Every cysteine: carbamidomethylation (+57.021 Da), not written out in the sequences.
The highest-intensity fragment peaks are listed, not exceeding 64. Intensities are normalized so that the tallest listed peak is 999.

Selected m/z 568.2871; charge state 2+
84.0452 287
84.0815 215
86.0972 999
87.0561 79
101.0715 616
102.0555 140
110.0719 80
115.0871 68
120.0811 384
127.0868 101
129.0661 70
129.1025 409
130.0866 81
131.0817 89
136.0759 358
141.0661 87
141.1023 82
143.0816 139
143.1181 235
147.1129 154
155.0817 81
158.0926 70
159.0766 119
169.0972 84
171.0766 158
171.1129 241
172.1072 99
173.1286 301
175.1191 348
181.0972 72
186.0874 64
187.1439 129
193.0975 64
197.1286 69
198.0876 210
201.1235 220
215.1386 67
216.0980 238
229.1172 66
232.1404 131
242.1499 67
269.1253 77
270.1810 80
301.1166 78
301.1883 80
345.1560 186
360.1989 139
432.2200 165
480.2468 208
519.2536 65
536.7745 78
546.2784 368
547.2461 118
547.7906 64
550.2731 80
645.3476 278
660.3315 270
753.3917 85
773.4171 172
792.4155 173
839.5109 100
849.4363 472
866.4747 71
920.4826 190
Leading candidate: ASQGFVWQGR
Estimated confidence: 0.99
Other possibilities: n/a
Formula: C51H74N16O14; Calculated mass: 1134.5570 Da; Precursor mass error: +2.3 ppm; Explained intensity: 33%; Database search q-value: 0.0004; Neutral mass: 1134.560 Da; Order taken from the database: A1-S2
Matched peaks:
175.1191 → y1+
232.1404 → y2+
360.1989 → y3+
546.2784 → y4+
645.3476 → y5+
792.4155 → y6+
849.4363 → y7+
159.0766 → b2+
158.0926 → y1-NH3+
141.0661 → b2-H2O+
269.1253 → b3-H2O+
131.0817 → a2+
84.0452 → Imm-Q-NH3
101.0715 → Imm-Q
120.0811 → Imm-F

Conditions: Experimental condition: organism: Synechococcus; treatment: cyanophage infection. Peptides were produced with trypsin as the protease. Data were collected with HCD fragmentation on Q Exactive.